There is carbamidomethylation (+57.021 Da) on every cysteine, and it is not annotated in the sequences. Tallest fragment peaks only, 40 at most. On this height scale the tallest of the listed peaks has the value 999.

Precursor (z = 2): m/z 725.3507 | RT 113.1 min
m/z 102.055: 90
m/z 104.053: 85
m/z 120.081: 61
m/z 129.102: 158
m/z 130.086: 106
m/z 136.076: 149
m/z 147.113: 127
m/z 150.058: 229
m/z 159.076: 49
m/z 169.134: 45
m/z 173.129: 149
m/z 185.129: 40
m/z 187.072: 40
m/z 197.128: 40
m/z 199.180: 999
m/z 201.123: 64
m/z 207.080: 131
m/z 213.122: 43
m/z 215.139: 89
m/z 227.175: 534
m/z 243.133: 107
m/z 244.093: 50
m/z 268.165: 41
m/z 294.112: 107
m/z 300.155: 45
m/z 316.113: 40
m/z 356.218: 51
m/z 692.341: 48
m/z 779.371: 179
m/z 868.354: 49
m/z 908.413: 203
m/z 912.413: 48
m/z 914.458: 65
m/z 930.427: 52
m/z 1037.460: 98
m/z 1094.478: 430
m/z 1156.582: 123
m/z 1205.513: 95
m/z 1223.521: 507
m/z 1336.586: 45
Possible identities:
1) LLEGEESRLESGM | 99%
Mods: none
Elemental formula: C59H100N16O24S
Theoretical neutral mass: 1448.6817 Da
Error: +3.5 ppm
Intensity explained: 77%
From protein: Keratin, type II cytoskeletal 8 (KRT8, P05787)
Protein positions: 394-406
Stretches of unproven order: L9-E10
Assigned peaks: [(199.180, "a2"), (227.175, "b2"), (1223.521, "y11"), (1094.478, "y10"), (150.058, "y1"), (908.413, "y8"), (779.371, "y7"), (207.080, "y2"), (1156.582, "b10"), (243.133, "internal LE"), (294.112, "y3"), (1037.460, "y9"), (1205.513, "y11-H2O"), (102.055, "Imm-E"), (215.139, "internal LE-CO"), (104.053, "Imm-M"), (914.458, "b8"), (356.218, "b3"), (159.076, "internal EG-CO"), (692.341, "y6"), (300.155, "internal LEG"), (187.072, "internal EG"), (316.113, "internal EGE")]

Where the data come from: The sample originates from Homo sapiens. The sample: material: colorectal tissue, microdissected cells (FFPE); clinical group: adenoma. The fragments were produced by HCD.